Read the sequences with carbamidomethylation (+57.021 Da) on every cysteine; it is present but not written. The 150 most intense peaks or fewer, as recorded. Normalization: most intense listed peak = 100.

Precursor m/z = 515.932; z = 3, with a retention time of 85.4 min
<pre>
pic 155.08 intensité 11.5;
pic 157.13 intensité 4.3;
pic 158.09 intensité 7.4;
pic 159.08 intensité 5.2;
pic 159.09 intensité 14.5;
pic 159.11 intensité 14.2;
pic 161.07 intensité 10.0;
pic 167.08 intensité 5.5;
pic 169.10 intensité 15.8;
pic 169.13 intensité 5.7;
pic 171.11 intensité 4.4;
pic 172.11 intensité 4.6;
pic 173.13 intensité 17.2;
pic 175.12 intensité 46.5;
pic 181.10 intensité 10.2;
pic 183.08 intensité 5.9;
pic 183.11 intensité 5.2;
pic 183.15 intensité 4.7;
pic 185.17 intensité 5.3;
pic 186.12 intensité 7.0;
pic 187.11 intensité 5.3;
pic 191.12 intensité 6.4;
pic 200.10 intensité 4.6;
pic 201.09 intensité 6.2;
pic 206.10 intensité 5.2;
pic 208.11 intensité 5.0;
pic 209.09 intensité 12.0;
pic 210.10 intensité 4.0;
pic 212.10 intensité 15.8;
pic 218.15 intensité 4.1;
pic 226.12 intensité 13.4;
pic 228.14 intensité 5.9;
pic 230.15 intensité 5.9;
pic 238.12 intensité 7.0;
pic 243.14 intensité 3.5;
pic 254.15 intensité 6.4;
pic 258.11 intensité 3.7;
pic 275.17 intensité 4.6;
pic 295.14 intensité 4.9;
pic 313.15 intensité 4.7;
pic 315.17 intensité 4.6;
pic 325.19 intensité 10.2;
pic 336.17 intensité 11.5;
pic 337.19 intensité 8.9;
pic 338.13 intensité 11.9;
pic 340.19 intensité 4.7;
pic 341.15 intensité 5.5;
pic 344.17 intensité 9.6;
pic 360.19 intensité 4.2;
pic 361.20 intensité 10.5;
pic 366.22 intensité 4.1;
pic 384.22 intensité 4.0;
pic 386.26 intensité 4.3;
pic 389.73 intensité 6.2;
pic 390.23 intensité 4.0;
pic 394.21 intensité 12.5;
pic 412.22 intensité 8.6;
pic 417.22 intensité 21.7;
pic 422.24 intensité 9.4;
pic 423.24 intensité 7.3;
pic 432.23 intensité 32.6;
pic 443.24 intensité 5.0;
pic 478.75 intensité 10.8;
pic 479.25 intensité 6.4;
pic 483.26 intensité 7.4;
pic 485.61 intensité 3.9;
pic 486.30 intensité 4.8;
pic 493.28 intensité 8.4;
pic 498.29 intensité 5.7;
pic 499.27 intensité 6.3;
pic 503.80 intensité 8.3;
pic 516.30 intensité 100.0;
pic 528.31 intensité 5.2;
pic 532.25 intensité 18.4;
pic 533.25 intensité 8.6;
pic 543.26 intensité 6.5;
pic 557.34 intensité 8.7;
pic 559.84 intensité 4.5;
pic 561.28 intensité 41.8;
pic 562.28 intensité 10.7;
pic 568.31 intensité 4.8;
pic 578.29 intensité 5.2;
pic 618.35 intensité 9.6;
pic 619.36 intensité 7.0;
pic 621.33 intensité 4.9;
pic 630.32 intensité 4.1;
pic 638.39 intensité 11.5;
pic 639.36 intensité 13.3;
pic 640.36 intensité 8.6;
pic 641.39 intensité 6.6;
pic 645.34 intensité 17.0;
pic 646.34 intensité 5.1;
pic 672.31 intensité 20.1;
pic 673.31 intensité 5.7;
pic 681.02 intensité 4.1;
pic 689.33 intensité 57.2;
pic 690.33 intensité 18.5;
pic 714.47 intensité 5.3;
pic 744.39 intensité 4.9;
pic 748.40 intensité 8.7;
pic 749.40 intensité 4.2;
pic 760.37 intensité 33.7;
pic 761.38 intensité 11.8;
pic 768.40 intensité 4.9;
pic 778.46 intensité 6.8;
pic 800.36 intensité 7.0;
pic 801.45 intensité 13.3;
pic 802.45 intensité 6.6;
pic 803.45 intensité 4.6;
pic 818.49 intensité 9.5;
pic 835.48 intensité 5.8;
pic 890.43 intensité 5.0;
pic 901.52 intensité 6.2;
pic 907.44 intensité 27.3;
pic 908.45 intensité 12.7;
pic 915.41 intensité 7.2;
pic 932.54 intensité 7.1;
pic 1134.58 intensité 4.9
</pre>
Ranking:
1) VGPASVQFAQEAWR	99%
Mods: none
Molecular formula: C70H104N20O20
Intensity explained: 46%
Bonds covered: 10 of 13
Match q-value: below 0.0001
Protein's organism: Cupriavidus metallidurans
Assigned peaks:
175.12 y1
361.20 y2
432.23 y3
561.28 y4
689.33 y5
760.37 y6
907.44 y7
1134.58 y9
254.15 b3
325.19 b4
412.22 b5
158.09 y1-17
344.17 y2-17
208.11 y3-17^2
543.26 y4-18
672.31 y5-17
336.17 y5-18^2
394.21 b5-18
493.28 b6-18
768.40 b8-18
384.22 a5
155.08 internal GP
159.08 internal AS
159.11 internal SV-28
169.10 internal PA
172.11 internal AQ-28
183.08 internal EA-18
187.11 internal SV
200.10 internal AQ
201.09 internal EA
226.12 internal GPA
228.14 internal VQ
258.11 internal QE
313.15 internal GPAS
483.26 internal PASVQ
630.32 internal PASVQF
159.09 Imm-W
562.28 y4 iso1
690.33 y5 iso1
761.38 y6 iso1
908.45 y7 iso1
Probably mixed in: KGLPELYVLDGQGR, 3+, precursor 515.62. Ions: b2 186.12, y4 417.22, y5 532.25, b6 638.39, b7 801.45

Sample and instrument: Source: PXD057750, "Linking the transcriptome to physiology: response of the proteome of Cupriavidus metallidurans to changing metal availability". The material is from Cupriavidus metallidurans CH34. The sample: medium: Tris-buffered mineral salt medium with sodium gluconate. Protease used: trypsin. MS instrument: Orbitrap Exploris 480 | fragmentation: HCD.